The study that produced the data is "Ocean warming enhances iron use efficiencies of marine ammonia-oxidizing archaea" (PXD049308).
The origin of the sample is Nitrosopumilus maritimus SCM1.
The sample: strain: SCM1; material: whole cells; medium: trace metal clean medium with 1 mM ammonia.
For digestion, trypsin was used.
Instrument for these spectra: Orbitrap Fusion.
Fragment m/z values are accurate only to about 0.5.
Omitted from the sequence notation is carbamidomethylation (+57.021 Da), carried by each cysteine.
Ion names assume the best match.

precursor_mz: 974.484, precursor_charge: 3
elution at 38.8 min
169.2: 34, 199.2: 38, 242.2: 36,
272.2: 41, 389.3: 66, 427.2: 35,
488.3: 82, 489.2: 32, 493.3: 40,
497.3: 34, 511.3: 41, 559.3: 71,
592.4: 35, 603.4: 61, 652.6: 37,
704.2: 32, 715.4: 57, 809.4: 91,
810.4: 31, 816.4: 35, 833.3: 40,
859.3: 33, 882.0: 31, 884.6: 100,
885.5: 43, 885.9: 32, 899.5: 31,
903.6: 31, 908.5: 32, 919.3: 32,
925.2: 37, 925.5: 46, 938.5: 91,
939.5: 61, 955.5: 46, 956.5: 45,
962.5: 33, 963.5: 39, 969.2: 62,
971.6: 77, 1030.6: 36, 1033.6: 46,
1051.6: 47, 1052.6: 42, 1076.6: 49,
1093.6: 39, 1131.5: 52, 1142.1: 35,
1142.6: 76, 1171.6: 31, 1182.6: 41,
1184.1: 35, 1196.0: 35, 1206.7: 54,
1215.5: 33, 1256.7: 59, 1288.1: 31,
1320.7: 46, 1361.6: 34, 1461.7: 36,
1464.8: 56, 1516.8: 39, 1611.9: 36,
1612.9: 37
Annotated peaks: y5 at 603.4, y8 +PAI at 884.6, y9 +S at 971.6, y12 +DGL at 1256.7, b3 +QFL at 389.3, b14²⁺ at 833.3, y8+i at 885.5
Candidate: QFLEM(+15.99)MDKPDVDSIDGLSPAISIQQK
Assignment confidence: uncertain
Other contenders: QFLEMM(+15.99)DKPDVDSIDGLSPAISIQQK (uncertain)
Measured neutral mass: 2920.430 Da